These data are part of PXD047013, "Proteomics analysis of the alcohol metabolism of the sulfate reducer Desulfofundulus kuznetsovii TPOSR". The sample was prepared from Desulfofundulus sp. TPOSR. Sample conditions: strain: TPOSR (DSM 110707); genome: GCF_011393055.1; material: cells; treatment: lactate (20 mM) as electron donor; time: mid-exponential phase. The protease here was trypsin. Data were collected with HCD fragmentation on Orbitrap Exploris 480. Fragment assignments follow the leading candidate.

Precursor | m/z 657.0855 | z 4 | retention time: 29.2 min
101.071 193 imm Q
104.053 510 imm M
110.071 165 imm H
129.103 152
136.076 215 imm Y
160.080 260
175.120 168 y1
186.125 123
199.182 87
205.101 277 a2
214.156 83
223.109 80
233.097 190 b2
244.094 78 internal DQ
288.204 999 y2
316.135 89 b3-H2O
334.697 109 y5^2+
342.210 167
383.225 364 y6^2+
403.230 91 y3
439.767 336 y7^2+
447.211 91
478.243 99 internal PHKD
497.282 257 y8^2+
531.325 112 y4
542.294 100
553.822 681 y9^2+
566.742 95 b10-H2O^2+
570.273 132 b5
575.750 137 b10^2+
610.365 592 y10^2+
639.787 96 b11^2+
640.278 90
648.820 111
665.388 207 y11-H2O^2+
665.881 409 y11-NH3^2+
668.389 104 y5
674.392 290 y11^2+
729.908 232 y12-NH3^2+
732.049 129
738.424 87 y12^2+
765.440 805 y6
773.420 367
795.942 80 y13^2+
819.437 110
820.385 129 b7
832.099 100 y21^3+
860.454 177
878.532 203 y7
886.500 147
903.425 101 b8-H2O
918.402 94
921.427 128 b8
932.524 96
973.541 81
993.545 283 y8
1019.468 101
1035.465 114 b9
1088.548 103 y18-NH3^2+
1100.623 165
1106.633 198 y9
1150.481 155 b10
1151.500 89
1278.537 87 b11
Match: MTTVHSYTNDQQILDLPHKDLR, probability 99%
Modifications: none
Elemental formula: C113H181N33O37S
Monoisotopic mass: 2624.3017 Da
Mass error: +4.3 ppm
Bonds covered: 18 of 21
Observed mass: 2624.313 Da
Cleavage: one end was not made by the enzyme
Residues the ladder does not order: T3-H5, S6-Y7